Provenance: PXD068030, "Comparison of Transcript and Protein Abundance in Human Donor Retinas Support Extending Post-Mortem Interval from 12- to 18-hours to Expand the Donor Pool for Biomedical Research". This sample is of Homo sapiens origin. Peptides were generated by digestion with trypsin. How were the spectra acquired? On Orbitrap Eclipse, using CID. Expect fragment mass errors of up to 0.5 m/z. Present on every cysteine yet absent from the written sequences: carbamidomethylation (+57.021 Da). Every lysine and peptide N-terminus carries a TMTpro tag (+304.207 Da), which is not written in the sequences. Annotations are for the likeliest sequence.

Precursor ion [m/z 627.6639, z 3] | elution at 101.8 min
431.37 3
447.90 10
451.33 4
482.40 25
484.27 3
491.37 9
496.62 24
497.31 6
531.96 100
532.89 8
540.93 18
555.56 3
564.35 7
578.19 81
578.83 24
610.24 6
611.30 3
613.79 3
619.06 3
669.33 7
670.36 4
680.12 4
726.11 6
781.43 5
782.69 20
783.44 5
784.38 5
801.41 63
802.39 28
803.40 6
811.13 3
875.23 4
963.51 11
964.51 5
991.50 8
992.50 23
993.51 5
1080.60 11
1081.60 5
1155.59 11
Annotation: 431.37 y4, 801.41 y7 +PCI, 781.43 b4, 447.90 b5^2 +L, 491.37 b6^2 +S, 1080.60 b7 +V, 540.93 b7^2, 669.33 b9^2 +PC, 726.11 b10^2 +I, 782.69 b11^2 +L, 811.13 b12^2 +G, 875.23 b13^2 +Q, 963.51 b6-H2O, 531.96 b7-H2O^2, 802.39 y7+i, 964.51 b6-H2O+i, 1081.60 b7+i
ID: DDVFLSVPCILGQN
Confidence: 0.60
Measured neutral mass: 1879.970 Da